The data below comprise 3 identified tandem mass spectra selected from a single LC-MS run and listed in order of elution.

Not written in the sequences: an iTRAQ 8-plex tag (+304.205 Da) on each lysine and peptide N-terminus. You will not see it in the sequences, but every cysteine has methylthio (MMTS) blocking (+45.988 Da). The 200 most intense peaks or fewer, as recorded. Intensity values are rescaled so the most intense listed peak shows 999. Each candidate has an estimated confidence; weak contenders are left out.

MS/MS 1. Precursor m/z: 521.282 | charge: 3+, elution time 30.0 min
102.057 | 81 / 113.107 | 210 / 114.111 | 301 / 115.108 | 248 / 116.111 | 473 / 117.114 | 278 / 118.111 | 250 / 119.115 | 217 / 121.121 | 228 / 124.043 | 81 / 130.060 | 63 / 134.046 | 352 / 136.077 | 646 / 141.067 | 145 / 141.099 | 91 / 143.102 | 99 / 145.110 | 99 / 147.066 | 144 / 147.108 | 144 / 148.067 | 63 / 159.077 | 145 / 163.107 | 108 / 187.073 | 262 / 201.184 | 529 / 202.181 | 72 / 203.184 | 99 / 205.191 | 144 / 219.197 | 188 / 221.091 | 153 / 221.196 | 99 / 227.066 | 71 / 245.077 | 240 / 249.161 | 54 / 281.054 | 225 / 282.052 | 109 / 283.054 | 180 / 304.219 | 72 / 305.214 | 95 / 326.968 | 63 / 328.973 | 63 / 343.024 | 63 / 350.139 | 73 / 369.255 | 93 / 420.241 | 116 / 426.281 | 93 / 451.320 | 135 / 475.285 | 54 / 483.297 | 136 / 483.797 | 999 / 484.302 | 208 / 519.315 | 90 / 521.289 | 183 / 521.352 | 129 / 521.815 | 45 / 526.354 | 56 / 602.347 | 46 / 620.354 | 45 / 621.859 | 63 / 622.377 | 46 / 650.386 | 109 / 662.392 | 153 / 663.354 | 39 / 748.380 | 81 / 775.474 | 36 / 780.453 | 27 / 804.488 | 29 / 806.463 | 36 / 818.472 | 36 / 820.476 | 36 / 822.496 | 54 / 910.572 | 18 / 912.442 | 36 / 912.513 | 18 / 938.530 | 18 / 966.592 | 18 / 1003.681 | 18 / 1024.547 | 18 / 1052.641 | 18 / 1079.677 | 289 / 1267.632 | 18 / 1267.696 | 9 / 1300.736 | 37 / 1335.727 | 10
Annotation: 134.046 y1+ +D, 369.255 b1++ +K, 426.281 b2++ +N, 966.592 b3+ +D, 483.797 b3++, 1079.677 b4+ +I, 621.859 b5++ +Y, 650.386 b6++ +G, 245.077 y2-H2O+, 475.285 b3-NH3++, 136.077 imm Y, 305.214 whole tag, 113.107 reporter ion, 114.111 reporter ion, 115.108 reporter ion, 116.111 reporter ion, 117.114 reporter ion, 118.111 reporter ion, 119.115 reporter ion, 121.121 reporter ion, 484.302 b3++ iso1
Peptide: KNDIYGED (high, 99%)

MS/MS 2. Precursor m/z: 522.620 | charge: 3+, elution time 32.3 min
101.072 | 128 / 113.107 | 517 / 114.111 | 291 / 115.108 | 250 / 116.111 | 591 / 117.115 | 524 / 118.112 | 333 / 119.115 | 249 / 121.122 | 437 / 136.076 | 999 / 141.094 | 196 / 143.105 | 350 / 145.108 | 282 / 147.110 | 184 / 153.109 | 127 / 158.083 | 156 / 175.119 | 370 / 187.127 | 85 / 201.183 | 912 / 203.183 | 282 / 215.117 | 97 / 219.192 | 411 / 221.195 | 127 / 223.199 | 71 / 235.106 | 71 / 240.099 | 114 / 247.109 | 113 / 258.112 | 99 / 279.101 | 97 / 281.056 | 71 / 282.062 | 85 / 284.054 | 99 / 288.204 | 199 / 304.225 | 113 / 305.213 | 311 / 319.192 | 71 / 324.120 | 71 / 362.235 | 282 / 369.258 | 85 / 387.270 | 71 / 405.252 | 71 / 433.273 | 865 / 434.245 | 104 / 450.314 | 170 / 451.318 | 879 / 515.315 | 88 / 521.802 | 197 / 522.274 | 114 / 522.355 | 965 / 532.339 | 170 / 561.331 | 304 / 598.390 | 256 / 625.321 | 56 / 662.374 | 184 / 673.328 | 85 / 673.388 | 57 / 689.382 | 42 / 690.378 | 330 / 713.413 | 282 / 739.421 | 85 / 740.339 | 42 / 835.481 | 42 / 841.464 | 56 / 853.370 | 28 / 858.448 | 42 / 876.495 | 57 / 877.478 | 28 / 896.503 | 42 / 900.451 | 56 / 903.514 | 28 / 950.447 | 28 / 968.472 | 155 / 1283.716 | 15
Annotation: 451.318 y1+ +K, 598.390 y2+ +F, 713.413 y3+ +D, 876.495 y4+ +Y, 433.273 b1+ +Q, 561.331 b2+ +Q, 690.378 b3+ +E, 968.472 b5+ +YD, 950.447 b5-H2O+, 662.374 a3+, 101.072 imm Q, 136.076 imm Y, 305.213 whole tag, 113.107 reporter ion, 114.111 reporter ion, 115.108 reporter ion, 116.111 reporter ion, 117.115 reporter ion, 118.112 reporter ion, 119.115 reporter ion, 121.122 reporter ion
Peptide: QQEYDFK (high, 99%)

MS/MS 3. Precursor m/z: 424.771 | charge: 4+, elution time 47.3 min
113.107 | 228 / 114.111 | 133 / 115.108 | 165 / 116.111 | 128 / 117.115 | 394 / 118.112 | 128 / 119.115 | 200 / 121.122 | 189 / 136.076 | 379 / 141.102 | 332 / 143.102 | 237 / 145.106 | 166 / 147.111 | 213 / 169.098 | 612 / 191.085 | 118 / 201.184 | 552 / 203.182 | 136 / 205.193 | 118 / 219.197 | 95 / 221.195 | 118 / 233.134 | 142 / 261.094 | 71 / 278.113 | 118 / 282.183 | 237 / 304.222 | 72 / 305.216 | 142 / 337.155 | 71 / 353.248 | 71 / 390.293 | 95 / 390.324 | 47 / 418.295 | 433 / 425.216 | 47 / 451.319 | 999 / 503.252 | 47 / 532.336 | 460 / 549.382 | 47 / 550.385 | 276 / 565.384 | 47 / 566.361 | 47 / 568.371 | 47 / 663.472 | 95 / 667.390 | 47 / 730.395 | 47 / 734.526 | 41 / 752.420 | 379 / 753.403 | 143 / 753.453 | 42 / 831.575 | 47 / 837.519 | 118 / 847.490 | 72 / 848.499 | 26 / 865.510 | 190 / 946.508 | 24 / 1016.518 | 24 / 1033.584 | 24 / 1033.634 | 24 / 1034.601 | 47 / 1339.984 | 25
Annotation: 451.319 y1+ +K, 550.385 y2+ +V, 663.472 y3+ +I, 831.575 y5+ +PA, 418.295 b1+ +L, 532.336 b2+ +N, 752.420 b4+ +YG, 865.510 b5+ +I, 1033.584 b7+ +PA, 847.490 b5-H2O+, 390.293 a1+, 141.102 internal PA-CO, 169.098 internal PA, 278.113 internal NY, 136.076 imm Y, 113.107 reporter ion, 114.111 reporter ion, 115.108 reporter ion, 116.111 reporter ion, 117.115 reporter ion, 118.112 reporter ion, 119.115 reporter ion, 121.122 reporter ion, 848.499 b5-H2O+ iso1
Peptide: LNYGIPAIVK (high, 99%)

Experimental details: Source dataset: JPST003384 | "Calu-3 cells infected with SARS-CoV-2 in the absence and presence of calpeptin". The sample is from Homo sapiens. The sample: strain: Calu-3; material: cells. The proteins were cleaved with trypsin. Data were collected on TripleTOF 5600.